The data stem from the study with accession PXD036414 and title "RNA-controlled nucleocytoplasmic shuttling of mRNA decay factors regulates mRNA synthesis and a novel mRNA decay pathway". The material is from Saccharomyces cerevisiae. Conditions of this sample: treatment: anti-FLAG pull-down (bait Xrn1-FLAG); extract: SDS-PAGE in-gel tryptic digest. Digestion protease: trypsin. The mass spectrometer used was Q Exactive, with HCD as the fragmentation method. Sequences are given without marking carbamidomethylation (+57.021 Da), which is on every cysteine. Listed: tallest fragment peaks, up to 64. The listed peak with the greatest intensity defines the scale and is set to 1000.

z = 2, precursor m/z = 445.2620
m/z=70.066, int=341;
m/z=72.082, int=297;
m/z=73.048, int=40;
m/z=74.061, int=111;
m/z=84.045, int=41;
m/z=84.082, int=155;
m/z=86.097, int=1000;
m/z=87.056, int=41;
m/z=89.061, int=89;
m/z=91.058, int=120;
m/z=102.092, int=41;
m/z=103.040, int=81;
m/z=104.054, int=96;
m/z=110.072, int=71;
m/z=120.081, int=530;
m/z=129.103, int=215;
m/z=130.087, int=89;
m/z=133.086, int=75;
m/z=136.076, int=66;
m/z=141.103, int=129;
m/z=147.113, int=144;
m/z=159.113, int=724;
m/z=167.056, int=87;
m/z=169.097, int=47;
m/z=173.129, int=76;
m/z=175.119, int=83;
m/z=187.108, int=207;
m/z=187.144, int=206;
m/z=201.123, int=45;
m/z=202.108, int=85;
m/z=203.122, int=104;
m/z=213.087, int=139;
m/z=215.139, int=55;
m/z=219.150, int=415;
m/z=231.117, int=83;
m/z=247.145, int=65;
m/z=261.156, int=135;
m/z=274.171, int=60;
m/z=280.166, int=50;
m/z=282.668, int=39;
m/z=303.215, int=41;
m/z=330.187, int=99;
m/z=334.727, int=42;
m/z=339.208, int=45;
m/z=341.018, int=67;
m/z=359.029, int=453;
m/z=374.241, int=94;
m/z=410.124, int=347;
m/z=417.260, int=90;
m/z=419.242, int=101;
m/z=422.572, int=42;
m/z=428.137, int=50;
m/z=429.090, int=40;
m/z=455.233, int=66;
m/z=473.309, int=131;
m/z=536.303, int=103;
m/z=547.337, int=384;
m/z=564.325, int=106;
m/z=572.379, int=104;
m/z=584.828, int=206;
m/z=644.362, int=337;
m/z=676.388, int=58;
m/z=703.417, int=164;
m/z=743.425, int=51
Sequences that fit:
#1 SVMVVINK, secure, 99%
Monoisotopic mass: 888.5103 Da | Error: -0.9 ppm | Explained intensity: 39% | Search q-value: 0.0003 | Protein: Nucleolar GTP-binding protein 1 (NOG1, Q02892) | Residues: 282-289 | Organism: Saccharomyces cerevisiae
Fragment ions:
m/z=70.066, int=341, ion=?;
m/z=72.082, int=297, ion=imm. V;
m/z=73.048, int=40, ion=?;
m/z=74.061, int=111, ion=?;
m/z=84.045, int=41, ion=?;
m/z=84.082, int=155, ion=imm. K-NH3;
m/z=86.097, int=1000, ion=imm. L/I;
m/z=87.056, int=41, ion=imm. N;
m/z=89.061, int=89, ion=?;
m/z=91.058, int=120, ion=?;
m/z=102.092, int=41, ion=?;
m/z=103.040, int=81, ion=?;
m/z=104.054, int=96, ion=imm. M;
m/z=110.072, int=71, ion=?;
m/z=120.081, int=530, ion=?;
m/z=129.103, int=215, ion=y1-H2O;
m/z=130.087, int=89, ion=y1-NH3;
m/z=133.086, int=75, ion=?;
m/z=136.076, int=66, ion=?;
m/z=141.103, int=129, ion=?;
m/z=147.113, int=144, ion=y1;
m/z=159.113, int=724, ion=a2;
m/z=167.056, int=87, ion=?;
m/z=169.097, int=47, ion=b2-H2O;
m/z=173.129, int=76, ion=?;
m/z=175.119, int=83, ion=?;
m/z=187.108, int=207, ion=b2;
m/z=187.144, int=206, ion=?;
m/z=201.123, int=45, ion=?;
m/z=202.108, int=85, ion=?;
m/z=203.122, int=104, ion=?;
m/z=213.087, int=139, ion=?;
m/z=215.139, int=55, ion=?;
m/z=219.150, int=415, ion=?;
m/z=231.117, int=83, ion=?;
m/z=247.145, int=65, ion=?;
m/z=261.156, int=135, ion=y2;
m/z=274.171, int=60, ion=?;
m/z=280.166, int=50, ion=?;
m/z=282.668, int=39, ion=?;
m/z=303.215, int=41, ion=?;
m/z=330.187, int=99, ion=int(VMV);
m/z=334.727, int=42, ion=?;
m/z=339.208, int=45, ion=?;
m/z=341.018, int=67, ion=?;
m/z=359.029, int=453, ion=?;
m/z=374.241, int=94, ion=y3;
m/z=410.124, int=347, ion=?;
m/z=417.260, int=90, ion=?;
m/z=419.242, int=101, ion=?;
m/z=422.572, int=42, ion=?;
m/z=428.137, int=50, ion=?;
m/z=429.090, int=40, ion=?;
m/z=455.233, int=66, ion=?;
m/z=473.309, int=131, ion=y4;
m/z=536.303, int=103, ion=?;
m/z=547.337, int=384, ion=?;
m/z=564.325, int=106, ion=?;
m/z=572.379, int=104, ion=y5;
m/z=584.828, int=206, ion=?;
m/z=644.362, int=337, ion=?;
m/z=676.388, int=58, ion=?;
m/z=703.417, int=164, ion=y6;
m/z=743.425, int=51, ion=?